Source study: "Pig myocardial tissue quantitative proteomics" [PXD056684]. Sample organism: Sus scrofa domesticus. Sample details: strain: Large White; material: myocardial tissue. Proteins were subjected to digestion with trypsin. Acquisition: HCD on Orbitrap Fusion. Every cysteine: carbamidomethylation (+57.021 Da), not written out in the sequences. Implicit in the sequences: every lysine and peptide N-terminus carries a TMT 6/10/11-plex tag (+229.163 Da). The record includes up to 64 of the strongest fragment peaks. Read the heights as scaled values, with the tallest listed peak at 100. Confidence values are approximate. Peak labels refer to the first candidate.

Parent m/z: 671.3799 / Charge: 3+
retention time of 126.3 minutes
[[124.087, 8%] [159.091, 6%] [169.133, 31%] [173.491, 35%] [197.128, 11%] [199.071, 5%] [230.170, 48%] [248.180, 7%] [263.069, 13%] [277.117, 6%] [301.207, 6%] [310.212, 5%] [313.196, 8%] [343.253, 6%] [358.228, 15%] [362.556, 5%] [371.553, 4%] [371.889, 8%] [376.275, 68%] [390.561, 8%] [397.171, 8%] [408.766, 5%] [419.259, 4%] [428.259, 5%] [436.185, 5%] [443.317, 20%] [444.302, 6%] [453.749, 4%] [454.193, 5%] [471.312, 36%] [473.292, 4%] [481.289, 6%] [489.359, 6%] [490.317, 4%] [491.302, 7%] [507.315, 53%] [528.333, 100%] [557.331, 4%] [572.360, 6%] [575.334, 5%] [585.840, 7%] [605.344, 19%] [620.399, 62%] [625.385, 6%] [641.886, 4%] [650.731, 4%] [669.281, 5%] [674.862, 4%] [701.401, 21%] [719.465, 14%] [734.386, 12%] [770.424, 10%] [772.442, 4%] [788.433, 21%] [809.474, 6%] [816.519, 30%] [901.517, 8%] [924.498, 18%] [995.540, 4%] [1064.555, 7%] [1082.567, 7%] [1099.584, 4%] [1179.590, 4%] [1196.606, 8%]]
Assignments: y1 376.275 | y2 507.315 | y3 620.399 | y4 719.465 | y5 816.519 | y5(2+) 408.766 | b1 301.207 | b2 358.228 | b3 471.312 | b4 528.333 | b5 625.385 | b7 809.474 | b8 924.498 | b9 995.540 | b10 1082.567 | b11 1196.606 | y12-17(2+) 734.386 | b10-18 1064.555 | b11-17 1179.590 | a3 443.317 | internal-PV-28 169.133 | internal-PV 197.128 | internal-PVL 310.212 | internal-PPSD 397.171 | intact tag 230.170
Best candidate: AGIGPPSDASNPVLMK (prob. 99%)
Modified residues: only the fixed ones | Chemical formula: C83[13C]8H152N20[15N]2O26S | Theoretical neutral mass: 2011.1178 Da | Precursor mass error: +0.0 ppm | Matched intensity: 66% | Bonds covered: 14 of 15 | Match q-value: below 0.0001 | Residues whose order the peaks leave open: P6-S7